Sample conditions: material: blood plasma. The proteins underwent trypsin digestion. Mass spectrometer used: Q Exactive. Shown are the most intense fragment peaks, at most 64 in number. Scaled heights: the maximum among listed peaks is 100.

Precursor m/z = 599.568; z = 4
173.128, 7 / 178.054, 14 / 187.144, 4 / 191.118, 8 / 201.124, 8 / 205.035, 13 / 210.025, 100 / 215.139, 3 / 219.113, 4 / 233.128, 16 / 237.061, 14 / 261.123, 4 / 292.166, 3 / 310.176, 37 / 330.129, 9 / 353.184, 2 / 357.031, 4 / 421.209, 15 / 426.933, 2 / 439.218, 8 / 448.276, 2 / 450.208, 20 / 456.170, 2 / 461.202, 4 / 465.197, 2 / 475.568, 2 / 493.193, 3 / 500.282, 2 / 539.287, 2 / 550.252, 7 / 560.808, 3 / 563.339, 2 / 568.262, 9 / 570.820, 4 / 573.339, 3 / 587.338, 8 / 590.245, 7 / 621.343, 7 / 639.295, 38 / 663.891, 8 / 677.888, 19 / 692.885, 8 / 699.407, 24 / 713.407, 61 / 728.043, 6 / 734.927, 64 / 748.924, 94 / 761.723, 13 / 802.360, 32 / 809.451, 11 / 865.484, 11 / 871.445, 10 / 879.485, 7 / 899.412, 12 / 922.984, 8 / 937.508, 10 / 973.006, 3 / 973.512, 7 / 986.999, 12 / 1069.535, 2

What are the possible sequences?
LTERLEELRTLAAPYAEEYK
Certainty: 99%

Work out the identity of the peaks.
187.14 [a2], 215.14 [b2], 233.13 [internal-PY-CO], 261.12 [internal-PY], 292.17 [y2-H2O], 310.18 [y2], 330.13 [internal-AEE], 421.21 [y3-H2O], 439.22 [y3], 450.21 [y7^2], 461.20 [internal-PYAE], 493.19 [internal-YAEE], 500.28 [b4], 550.25 [y4-H2O], 568.26 [y4], 570.82 [b9^2], 590.25 [internal-PYAEE], 621.34 [b10^2], 639.30 [y5], 677.89 [b11^2], 713.41 [b12^2], 748.92 [b13^2], 802.36 [y6], 871.45 [b7], 899.41 [y7]